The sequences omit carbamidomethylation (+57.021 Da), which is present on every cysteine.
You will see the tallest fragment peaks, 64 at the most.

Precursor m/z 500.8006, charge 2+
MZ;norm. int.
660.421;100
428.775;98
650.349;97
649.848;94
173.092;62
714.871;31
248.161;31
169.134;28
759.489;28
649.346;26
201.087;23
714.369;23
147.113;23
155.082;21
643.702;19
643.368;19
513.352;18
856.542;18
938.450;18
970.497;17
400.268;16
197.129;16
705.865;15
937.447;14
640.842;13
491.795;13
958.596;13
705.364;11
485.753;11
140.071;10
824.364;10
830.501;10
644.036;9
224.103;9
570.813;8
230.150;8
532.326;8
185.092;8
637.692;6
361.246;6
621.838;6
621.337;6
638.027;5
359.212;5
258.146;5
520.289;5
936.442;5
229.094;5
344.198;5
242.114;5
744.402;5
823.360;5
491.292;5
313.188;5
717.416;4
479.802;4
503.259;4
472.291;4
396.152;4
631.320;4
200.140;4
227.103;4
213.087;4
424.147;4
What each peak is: y1 at 147.113; y3 at 400.268; y4 at 513.352; y5 at 660.421; y6 at 759.489; y7 at 856.542; y7^2 at 428.775; y8^2 at 472.291; b3 at 242.114; b3-H2O at 224.103; precursor-H2O^2 at 491.795; int PVF at 344.198
Sequence: GSPVFLPRK, almost certain
Mods: none
Matched intensity: 30%
Backbone bonds with an ion: 7 of 8
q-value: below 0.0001
Organism: Homo sapiens
Precursor neutral mass: 999.587 Da
Residues the ladder does not order: P7-R8

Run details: The study's record names Homo sapiens and Mus musculus. Protein cleavage by trypsin. Fragment spectra were generated by HCD and measured on Orbitrap Fusion Lumos.